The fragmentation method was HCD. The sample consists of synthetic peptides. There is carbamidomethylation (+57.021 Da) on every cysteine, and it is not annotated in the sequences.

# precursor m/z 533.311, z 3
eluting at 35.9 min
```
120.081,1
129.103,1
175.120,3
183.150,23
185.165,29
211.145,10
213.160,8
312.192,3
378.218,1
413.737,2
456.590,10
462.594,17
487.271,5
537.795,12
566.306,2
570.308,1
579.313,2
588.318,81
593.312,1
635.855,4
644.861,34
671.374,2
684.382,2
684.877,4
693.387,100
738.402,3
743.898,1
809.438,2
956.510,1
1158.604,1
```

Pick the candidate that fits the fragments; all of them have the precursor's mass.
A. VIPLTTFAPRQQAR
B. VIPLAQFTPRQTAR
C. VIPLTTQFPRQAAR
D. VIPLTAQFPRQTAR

Best fit: A

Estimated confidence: 99%
Explained peaks: 120.081 -> immonium F, 175.120 -> y1, 183.150 -> IP-CO internal, 185.165 -> a2, 211.145 -> IP internal, 213.160 -> b2, 312.192 -> PLT internal, 378.218 -> y6^2, 413.737 -> y7^2, 462.594 -> y12^3, 487.271 -> y8^2, 537.795 -> y9^2, 579.313 -> y10-H2O^2, 588.318 -> y10^2, 635.855 -> y11-H2O^2, 644.861 -> y11^2, 684.382 -> y12-H2O^2, 684.877 -> y12-NH3^2, 693.387 -> y12^2, 738.402 -> y6-NH3, 809.438 -> y7-NH3, 956.510 -> y8-NH3, 1158.604 -> y10-NH3